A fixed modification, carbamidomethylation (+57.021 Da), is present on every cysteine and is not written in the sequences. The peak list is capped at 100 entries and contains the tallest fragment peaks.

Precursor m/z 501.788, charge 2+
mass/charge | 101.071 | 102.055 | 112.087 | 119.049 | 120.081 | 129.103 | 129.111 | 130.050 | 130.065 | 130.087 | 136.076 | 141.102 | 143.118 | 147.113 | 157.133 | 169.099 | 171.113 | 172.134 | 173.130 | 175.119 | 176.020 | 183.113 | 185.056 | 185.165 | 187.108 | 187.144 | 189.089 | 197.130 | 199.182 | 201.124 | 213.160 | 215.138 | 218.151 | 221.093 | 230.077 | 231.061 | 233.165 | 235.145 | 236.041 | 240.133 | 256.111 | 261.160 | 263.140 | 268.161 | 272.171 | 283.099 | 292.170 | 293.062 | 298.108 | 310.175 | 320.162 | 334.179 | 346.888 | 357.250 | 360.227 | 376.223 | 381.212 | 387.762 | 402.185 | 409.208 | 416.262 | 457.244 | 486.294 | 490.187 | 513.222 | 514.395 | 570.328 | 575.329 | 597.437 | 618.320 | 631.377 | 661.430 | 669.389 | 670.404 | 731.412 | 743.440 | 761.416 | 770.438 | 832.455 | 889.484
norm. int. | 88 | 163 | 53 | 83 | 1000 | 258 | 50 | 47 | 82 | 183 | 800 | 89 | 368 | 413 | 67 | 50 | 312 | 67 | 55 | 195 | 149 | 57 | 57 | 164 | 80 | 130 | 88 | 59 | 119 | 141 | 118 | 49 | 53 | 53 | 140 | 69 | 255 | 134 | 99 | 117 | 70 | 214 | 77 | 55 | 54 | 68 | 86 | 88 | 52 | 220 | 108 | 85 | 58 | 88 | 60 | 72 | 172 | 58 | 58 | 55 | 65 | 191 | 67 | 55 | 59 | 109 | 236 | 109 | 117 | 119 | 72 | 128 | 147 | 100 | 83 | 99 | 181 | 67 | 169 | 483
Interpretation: LGYVLFYK
Confidence: secure
Other contenders: -
Intensity explained: 56%
Backbone bonds with an ion: 7 of 7
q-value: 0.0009
Protein: Phosphatidylglycerol--prolipoprotein diacylglyceryl transferase (lgt, Q2T0B4)
Location: 73-80
Measured neutral mass: 1001.561 Da
Identified fragments:
ion	m/z
immonium F	120.081
immonium Y	136.076
y7	889.484
y1	147.113
a2	143.118
b2	171.113
y1-H2O	129.103
int LF-CO	233.165
y4	570.328
y2	310.175
int LF	261.160
y3	457.244
y1-NH3	130.087
y6	832.455
int VL-CO	185.165
y5	669.389
int YV-CO	235.145
int VL	213.160
int GYV	320.162
b3	334.179
int YV	263.140
int YVL	376.223
int VLF	360.227
int GY	221.093

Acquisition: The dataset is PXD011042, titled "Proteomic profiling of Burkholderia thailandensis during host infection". Species in the dataset: Homo sapiens and Burkholderia thailandensis. Click reaction with biotin-alkyne and streptavidin enrichment; short SDS-PAGE lane cut into 10 bands, in-gel trypsin digestion; nanoLC C18 coupled to Q Exactive, data-dependent top-15, label-free spectral counting. Sample conditions: extract: total lysate (input); fraction: gel band 9. The proteins were cleaved with trypsin. Spectra from Q Exactive.